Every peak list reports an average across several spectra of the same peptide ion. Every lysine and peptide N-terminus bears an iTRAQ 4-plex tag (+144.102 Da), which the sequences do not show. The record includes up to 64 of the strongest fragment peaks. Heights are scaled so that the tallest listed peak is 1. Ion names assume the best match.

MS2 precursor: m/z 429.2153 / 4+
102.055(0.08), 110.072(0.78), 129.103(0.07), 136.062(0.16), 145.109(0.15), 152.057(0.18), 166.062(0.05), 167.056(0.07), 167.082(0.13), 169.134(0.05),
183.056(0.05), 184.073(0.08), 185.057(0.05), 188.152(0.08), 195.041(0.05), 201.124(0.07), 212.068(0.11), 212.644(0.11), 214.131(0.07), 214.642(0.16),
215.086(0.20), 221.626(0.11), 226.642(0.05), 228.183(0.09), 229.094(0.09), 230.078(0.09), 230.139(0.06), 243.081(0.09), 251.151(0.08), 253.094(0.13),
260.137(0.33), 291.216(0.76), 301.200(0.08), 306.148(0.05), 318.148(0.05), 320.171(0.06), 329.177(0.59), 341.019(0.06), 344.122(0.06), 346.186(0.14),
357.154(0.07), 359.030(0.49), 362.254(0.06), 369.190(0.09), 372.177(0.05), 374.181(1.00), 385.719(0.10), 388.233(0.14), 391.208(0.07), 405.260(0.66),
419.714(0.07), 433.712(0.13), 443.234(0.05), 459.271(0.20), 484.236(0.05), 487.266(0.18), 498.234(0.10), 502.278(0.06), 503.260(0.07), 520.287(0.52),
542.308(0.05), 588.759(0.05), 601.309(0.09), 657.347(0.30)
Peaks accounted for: b2 374.181; imm H 110.072; y1 291.216; y2 405.260; y4^2+ 329.177; y3 520.287; b1 260.137; y4 657.347; a3 459.271; b3 487.266; tag ion 145.109; a2 346.186; y2-17 388.233; internal HD 253.094; y5^2+ 385.719; internal ND 230.078; b4 601.309; internal NN 229.094; internal IH 251.151; y3-17 503.260; b2-17 357.154; internal NND 344.122; y4-18^2+ 320.171; y3-18 502.278; y6^2+ 443.234
Call: DNINNNDIHDNK 99%
Elemental formula: C64[13C]6H112N22[15N]2O26 | Explained intensity: 65% | From protein: U1 small nuclear ribonucleoprotein C (PF08_0084, Q8IAW3) | Taxon: Plasmodium falciparum | Residues the ladder does not order: none

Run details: Organism: Plasmodium falciparum. The peptide ions were fragmented by HCD.